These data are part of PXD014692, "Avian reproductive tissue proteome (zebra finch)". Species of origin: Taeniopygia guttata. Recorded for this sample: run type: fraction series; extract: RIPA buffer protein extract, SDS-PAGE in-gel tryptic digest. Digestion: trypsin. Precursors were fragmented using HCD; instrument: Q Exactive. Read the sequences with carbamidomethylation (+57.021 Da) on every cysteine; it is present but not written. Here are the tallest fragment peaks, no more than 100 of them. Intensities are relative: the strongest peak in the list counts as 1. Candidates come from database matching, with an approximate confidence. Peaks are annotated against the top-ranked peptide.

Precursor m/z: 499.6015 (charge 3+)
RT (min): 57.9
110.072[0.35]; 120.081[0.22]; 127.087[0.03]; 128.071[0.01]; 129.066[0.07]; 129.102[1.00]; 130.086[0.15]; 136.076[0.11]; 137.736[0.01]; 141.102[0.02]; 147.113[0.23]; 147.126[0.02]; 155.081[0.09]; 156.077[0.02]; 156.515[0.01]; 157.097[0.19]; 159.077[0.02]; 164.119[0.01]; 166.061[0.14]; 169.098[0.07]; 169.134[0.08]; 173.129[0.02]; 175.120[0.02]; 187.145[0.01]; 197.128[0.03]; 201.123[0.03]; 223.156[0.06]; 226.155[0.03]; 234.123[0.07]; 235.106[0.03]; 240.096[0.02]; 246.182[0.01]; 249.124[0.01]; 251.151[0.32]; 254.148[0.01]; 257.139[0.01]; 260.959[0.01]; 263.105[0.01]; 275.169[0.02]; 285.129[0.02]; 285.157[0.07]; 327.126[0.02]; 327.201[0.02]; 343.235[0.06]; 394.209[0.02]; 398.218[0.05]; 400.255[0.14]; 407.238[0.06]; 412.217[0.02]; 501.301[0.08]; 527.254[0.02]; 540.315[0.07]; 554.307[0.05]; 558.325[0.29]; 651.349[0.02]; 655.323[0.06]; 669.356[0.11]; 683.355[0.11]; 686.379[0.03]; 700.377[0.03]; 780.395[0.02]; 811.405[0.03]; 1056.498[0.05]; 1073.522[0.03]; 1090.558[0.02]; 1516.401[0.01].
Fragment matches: immonium H = 110.072 | immonium F = 120.081 | int. GP-CO = 127.087 | a2 = 129.102 | y1-NH3 = 130.086 | y1 = 147.113 | int. GP = 155.081 | b2 = 157.097 | int. GT = 159.077 | int. PV-CO = 169.134 | int. PV = 197.128 | y2 = 246.182 | y5²⁺ = 251.151 | int. GPV = 254.148 | y3 = 343.235 | int. IHF = 398.218 | y4 = 400.255 | b4 = 407.238 | y5 = 501.301 | y6-H2O = 540.315 | b5 = 554.307 | y6 = 558.325 | y7-NH3 = 669.356 | b6 = 683.355 | y7 = 686.379 | b7 = 811.405 | y10-NH3 = 1073.522 | y10 = 1090.558
Putative peptide: GVIHFEQQGTGPVK
Posterior probability: 0.99
Other candidates: none found
Modifications: none
Elemental formula: C67H105N19O20
Share of listed intensity explained: 76%
Cleavages seen: 11 of 13
Observed mass: 1495.783 Da